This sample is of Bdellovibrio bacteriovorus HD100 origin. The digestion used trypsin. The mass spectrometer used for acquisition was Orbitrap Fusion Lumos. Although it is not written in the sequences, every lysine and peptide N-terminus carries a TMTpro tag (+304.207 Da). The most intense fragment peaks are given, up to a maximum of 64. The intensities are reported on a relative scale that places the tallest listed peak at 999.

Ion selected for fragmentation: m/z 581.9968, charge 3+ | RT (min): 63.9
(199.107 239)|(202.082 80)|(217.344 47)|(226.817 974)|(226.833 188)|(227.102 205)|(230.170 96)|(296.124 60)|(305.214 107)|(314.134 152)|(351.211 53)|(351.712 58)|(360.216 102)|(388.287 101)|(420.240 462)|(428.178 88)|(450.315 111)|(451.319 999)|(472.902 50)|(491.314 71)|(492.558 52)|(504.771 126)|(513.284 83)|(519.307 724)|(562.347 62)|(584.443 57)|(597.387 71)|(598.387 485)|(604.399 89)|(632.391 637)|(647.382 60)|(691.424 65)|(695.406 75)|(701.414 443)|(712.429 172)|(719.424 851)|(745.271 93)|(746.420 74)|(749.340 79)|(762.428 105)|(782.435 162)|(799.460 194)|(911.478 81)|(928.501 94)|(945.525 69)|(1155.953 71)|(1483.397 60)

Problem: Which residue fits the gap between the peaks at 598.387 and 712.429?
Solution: Difference 114.042, in line with asparagine (N) (residue mass 114.043).

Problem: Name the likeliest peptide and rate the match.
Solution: DVISPESNFK 0.99

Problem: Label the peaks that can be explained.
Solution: 199.107 [int. PE-CO] | 202.082 [int. SN] | 227.102 [int. PE] | 296.124 [int. SPE-H2O] | 305.214 [intact tag] | 314.134 [int. SPE] | 420.240 [b(1)] | 428.178 [int. PESN] | 451.319 [y(1)] | 491.314 [a(2)] | 504.771 [y(6)-NH3^2+] | 513.284 [y(6)^2+] | 519.307 [b(2)] | 598.387 [y(2)] | 604.399 [a(3)] | 632.391 [b(3)] | 691.424 [a(4)] | 695.406 [y(3)-NH3] | 701.414 [b(4)-H2O] | 712.429 [y(3)] | 719.424 [b(4)] | 782.435 [y(4)-NH3] | 799.460 [y(4)] | 911.478 [y(5)-NH3] | 928.501 [y(5)] | 945.525 [b(6)]

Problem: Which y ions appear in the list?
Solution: y1, y2, y3, y4, y5 and y6.